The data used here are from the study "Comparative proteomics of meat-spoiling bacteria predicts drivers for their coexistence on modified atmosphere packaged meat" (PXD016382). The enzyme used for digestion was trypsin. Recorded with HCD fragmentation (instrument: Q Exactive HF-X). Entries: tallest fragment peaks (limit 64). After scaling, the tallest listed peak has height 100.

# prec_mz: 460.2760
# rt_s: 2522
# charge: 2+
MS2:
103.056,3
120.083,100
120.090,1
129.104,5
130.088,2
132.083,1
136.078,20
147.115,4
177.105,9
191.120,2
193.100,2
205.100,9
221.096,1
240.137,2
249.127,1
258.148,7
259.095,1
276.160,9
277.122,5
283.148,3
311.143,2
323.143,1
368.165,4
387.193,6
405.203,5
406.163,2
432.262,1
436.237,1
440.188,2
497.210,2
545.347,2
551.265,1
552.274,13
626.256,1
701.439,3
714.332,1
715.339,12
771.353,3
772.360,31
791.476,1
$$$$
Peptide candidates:
1. FAGVIVTGR (90%)
Chemical formula: C42H70N12O11
Calculated monoisotopic mass: 918.5287 Da
Precursor mass error: +9.5 ppm
Matched intensity: 38%
Backbone bonds with an ion: 3 of 8
Precursor neutral mass: 918.537 Da
Ions assigned: 120.083 = immonium F; 191.120 = a2; 432.262 = y4; 545.347 = y5; 701.439 = y7